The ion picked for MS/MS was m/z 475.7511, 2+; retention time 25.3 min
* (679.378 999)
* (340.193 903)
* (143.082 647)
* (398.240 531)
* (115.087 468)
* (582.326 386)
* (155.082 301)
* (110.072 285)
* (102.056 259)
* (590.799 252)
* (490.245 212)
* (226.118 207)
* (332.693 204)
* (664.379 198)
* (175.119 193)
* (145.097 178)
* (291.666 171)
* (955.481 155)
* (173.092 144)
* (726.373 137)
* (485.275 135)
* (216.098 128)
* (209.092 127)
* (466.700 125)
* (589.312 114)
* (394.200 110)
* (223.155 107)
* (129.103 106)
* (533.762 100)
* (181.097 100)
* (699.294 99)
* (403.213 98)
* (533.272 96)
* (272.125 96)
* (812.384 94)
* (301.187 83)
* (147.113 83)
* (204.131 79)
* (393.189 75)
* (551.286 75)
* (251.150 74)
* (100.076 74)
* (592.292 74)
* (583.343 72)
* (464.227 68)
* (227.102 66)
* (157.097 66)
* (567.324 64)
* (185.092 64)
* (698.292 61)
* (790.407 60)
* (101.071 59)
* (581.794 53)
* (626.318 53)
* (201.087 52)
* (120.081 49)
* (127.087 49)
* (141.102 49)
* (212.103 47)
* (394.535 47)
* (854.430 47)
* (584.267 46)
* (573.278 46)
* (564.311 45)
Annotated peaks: y1 at 147.113 | y2 at 204.131 | y3 at 301.187 | y4 at 398.240 | y5 at 485.275 | y6 at 582.326 | y6++ at 291.666 | y7 at 679.378 | y7++ at 340.193 | b2 at 143.082 | b3 at 272.125 | y1-H2O at 129.103 | y6-H2O at 564.311 | y8-H2O at 790.407 | a2 at 115.087 | internal-PG-CO at 127.087 | internal-PG at 155.082 | internal-PS-CO at 157.097 | internal-PS at 185.092 | internal-AE at 201.087 | internal-EP-H2O at 209.092 | internal-EP at 227.102 | internal-PPSPPG at 533.272 | immonium E at 102.056
Match: AAEPPSPPGK
Conf.: near certain, 99%
Formula: C42H67N11O14
Theoretical neutral mass: 949.4869 Da
Explained intensity: 57%
Bonds covered: 8 of 9
Protein: Titin (TTN, Q8WZ42)
Protein's organism: Homo sapiens
Observed mass: 949.488 Da
Probably mixed in: ATAPQTQHVSPMR, 3+, precursor 475.24. Ions: b2 at 173.092 | y1 at 175.119 | y3 at 403.213 | y4 at 490.245 | y5 at 589.312 | y6 at 726.373 | y7 at 854.430 | y8 at 955.481

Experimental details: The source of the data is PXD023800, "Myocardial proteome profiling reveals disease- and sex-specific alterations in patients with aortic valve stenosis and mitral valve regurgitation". Sampled organism(s): Homo sapiens. Conditions of this sample: run type: pooled QC; method: Q Exactive HF-X, label-free data-dependent acquisition, unfractionated. Proteolytic enzyme: trypsin. Which fragmentation method? HCD.